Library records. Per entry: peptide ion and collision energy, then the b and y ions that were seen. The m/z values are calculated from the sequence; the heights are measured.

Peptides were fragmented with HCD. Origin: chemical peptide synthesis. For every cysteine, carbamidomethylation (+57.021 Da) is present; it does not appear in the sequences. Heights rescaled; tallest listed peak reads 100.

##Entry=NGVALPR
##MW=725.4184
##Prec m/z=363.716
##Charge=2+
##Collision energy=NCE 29
m/z	интенсивность (%)	отнесение
172.072	26	b2+
175.119	8	y1+
271.140	12	b3+
272.172	23	y2+
385.256	13	y3+
456.293	100	y4+
555.361	11	y5+
612.383	11	y6+
END

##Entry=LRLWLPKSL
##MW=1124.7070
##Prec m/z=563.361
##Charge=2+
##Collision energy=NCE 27
m/z	интенсивность (%)	отнесение
132.102	9	y1+
219.134	16	y2+
390.250	4	b6++
444.282	25	y4+
454.297	3	b7++
497.813	30	b8++
506.819	14	y8++
557.366	4	y5+
569.356	9	b4+
682.440	100	b5+
779.493	5	b6+
907.588	21	b7+
END

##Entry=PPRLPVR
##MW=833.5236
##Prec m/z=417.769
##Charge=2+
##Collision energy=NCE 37
m/z	интенсивность (%)	отнесение
175.119	100	y1+
195.113	2	b2+
351.214	5	b3+
369.243	12	y6++
371.240	7	y3+
464.298	2	b4+
484.324	12	y4+
END

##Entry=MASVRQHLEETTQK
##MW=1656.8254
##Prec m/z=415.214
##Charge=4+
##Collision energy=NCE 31
m/z	интенсивность (%)	отнесение
147.113	55	y1+
203.085	8	b2+
275.171	13	y2+
376.219	23	y3+
405.706	17	b7++
424.722	3	y7++
456.913	2	y11+++
462.248	7	b8++
477.267	31	y4+
485.923	24	y12+++
509.602	100	y13+++
526.769	14	b9++
545.286	3	b5+
591.290	13	b10++
606.309	38	y5+
635.331	10	y10++
641.814	2	b11++
673.345	8	b6+
684.865	8	y11++
728.381	10	y12++
735.352	57	y6+
810.404	5	b7+
848.436	15	y7+
END

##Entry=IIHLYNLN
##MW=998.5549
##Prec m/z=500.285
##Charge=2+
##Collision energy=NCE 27
m/z	интенсивность (%)	отнесение
133.061	100	y1+
227.175	3	b2+
246.145	16	y2+
360.188	2	y3+
364.234	25	b3+
377.716	9	b6++
434.258	3	b7++
477.318	23	b4+
640.382	20	b5+
754.425	89	b6+
773.394	2	y6+
867.509	56	b7+
886.478	1	y7+
END

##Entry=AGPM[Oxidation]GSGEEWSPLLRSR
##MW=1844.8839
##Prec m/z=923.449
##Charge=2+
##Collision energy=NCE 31
m/z	интенсивность (%)	отнесение
175.119	93	y1+
226.119	51	b3+
262.151	56	y2+
373.154	29	b4+
418.252	21	y3+
507.796	40	y8++
517.208	11	b6+
531.336	10	y4+
572.317	53	y9++
636.838	13	y10++
665.349	43	y11++
708.865	27	y12++
737.376	100	y13++
741.473	40	y6+
792.877	16	b15++
828.505	26	y7+
859.420	39	y15++
887.931	23	y16++
1014.584	77	y8+
1143.627	37	y9+
1329.691	14	y11+
1473.745	11	y13+
1671.780	10	b16+
END

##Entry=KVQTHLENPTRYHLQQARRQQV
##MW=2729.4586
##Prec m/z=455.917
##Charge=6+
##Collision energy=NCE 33
m/z	интенсивность (%)	отнесение
118.086	29	y1+
228.171	4	b2+
253.152	5	y6+++
297.672	4	b5++
354.214	3	b6++
379.225	4	y6++
418.735	7	b7++
421.906	3	y10+++
443.254	50	y7++
475.756	5	b8++
476.260	5	y11+++
507.284	100	y8++
524.283	7	b9++
528.294	7	y12+++
561.977	29	y13+++
563.826	55	y9++
594.327	86	y14+++
594.336	86	b5+
632.342	70	y15+++
632.355	70	y10++
675.356	79	y16+++
713.051	53	y17+++
713.887	7	y11++
734.389	6	b12++
758.737	16	y18+++
END

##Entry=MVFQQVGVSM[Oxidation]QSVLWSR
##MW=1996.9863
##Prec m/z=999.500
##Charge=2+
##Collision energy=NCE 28
m/z	интенсивность (%)	отнесение
175.119	10	y1+
231.116	13	b2+
262.151	34	y2+
378.185	11	b3+
448.230	31	y3+
506.243	5	b4+
561.314	35	y4+
634.302	34	b5+
660.383	4	y5+
733.370	20	b6+
746.882	4	y13++
790.392	9	b7+
810.912	3	y14++
875.473	5	y7+
889.460	11	b8+
1022.509	6	y8+
1109.541	56	y9+
1208.609	11	y10+
1265.631	100	y11+
1364.699	35	y12+
1492.758	16	y13+
END

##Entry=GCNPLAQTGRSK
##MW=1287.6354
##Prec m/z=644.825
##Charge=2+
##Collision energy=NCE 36
m/z	интенсивность (%)	отнесение
147.113	21	y1+
218.059	38	b2+
332.102	12	b3+
429.155	7	b4+
447.267	15	y4+
479.277	38	y9++
536.299	5	y10++
548.315	22	y5+
676.374	36	y6+
747.411	73	y7+
860.495	27	y8+
957.548	100	y9+
1071.591	20	y10+
END

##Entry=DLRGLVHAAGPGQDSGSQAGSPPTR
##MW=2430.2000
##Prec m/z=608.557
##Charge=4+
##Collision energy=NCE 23
m/z	интенсивность (%)	отнесение
175.119	3	y1+
229.118	3	b2+
235.640	19	y4++
279.156	3	y5++
343.185	3	y7++
373.219	5	y3+
396.230	2	b7++
407.214	7	y8++
424.898	3	b13+++
431.748	4	b8++
450.730	4	y9++
463.241	6	b14+++
467.267	7	b9++
470.272	50	y4+
492.251	8	b15+++
495.778	6	b10++
511.259	7	b16+++
540.269	22	b17+++
557.304	16	y5+
572.815	6	b12++
582.955	16	b18+++
606.634	69	b19+++
614.326	100	y6+
625.642	9	b20+++
626.301	6	y20+++
636.844	21	b13++
654.652	8	b21+++
685.363	47	y7+
694.357	21	b14++
735.037	12	y23+++
737.873	19	b15++
766.384	36	b16++
809.900	21	b17++
813.421	8	y8+
873.930	25	b18++
909.448	4	b19++
933.526	2	b9+
937.959	5	b20++
957.475	3	y10+
981.475	8	b21++
END

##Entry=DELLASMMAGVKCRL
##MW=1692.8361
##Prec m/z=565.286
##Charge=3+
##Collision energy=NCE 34
m/z	интенсивность (%)	отнесение
132.102	100	y1+
245.077	55	b2+
288.203	6	y2+
358.161	23	b3+
402.231	9	y7++
467.752	16	y8++
471.245	7	b4+
533.272	6	y9++
576.329	9	y4+
576.788	31	y10++
612.307	42	y11++
668.849	36	y12++
675.397	5	y5+
725.391	17	y13++
732.419	26	y6+
803.456	26	y7+
934.496	17	y8+
END

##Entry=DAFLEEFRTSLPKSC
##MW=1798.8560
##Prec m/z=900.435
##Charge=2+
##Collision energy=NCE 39
m/z	интенсивность (%)	отнесение
179.048	78	y1+
187.071	57	b2+
266.081	80	y2+
334.140	100	b3+
394.175	36	y3+
447.224	16	b4+
491.228	87	y4+
548.284	4	y9++
576.266	10	b5+
604.312	6	y5+
677.327	3	y11++
691.344	1	y6+
705.309	7	b6+
792.392	2	y7+
811.415	5	b14++
852.377	3	b7+
948.493	17	y8+
1008.479	12	b8+
1095.562	31	y9+
1109.526	5	b9+
1196.558	39	b10+
1224.604	18	y10+
1309.642	32	b11+
1353.647	30	y11+
1406.695	2	b12+
1466.731	16	y12+
1534.790	7	b13+
1613.799	3	y13+
END

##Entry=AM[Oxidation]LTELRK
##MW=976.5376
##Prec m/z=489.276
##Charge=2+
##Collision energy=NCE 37
m/z	интенсивность (%)	отнесение
147.113	5	y1+
219.080	48	b2+
303.214	6	y2+
323.698	5	y5++
332.164	4	b3+
380.240	6	y6++
416.298	39	y3+
433.212	1	b4+
453.758	5	y7++
545.341	26	y4+
646.388	85	y5+
759.472	100	y6+
831.439	1	b7+
906.508	1	y7+
END

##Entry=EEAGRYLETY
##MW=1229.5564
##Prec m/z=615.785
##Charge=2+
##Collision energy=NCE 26
m/z	интенсивность (%)	отнесение
182.081	92	y1+
259.092	25	b2+
283.129	100	y2+
330.130	2	b3+
412.171	5	y3+
474.725	6	b8++
486.743	2	y8++
525.249	18	b9++
525.255	18	y4+
543.252	3	b5+
688.319	29	y5+
706.315	7	b6+
819.400	34	b7+
844.420	2	y6+
901.441	25	y7+
948.442	90	b8+
972.479	62	y8+
1049.490	37	b9+
1101.521	19	y9+
END